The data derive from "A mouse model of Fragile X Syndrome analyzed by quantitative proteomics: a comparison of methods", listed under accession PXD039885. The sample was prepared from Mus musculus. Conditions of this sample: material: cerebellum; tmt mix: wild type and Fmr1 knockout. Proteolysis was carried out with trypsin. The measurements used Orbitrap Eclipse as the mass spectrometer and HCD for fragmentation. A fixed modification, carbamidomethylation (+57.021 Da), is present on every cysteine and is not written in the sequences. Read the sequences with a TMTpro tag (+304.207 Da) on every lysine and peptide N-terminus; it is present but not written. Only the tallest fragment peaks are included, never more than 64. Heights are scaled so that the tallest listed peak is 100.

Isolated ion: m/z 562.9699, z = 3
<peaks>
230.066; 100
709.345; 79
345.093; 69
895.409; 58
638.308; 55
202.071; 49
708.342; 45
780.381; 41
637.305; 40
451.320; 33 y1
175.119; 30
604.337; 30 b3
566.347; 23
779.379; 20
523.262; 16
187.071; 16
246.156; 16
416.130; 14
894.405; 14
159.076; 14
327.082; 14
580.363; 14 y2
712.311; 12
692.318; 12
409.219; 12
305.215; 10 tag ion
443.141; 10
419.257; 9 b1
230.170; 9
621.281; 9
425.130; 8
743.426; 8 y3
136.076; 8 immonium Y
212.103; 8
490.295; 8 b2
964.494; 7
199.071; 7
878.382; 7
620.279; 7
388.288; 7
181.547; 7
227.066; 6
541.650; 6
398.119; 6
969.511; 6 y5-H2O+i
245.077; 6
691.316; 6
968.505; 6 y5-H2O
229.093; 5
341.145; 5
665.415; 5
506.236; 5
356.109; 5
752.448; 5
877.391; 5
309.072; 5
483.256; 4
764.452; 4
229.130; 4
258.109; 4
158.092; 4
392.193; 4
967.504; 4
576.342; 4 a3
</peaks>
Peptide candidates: {"NANPNEYEK": "highly likely, 90%"}
Elemental formula: C61[13C]14H117N15[15N]4O24
Monoisotopic mass: 1685.8870 Da
Precursor error: +0.5 ppm
Matched intensity: 13%
Backbone bonds with an ion: 6 of 8
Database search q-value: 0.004
From protein: Myosin-binding protein C, slow-type (Mybpc1, A0A571BEN1)
Location: 203-211
Protein's organism: Mus musculus
Measured neutral mass: 1685.888 Da
Order not shown by the fragments: P4-E6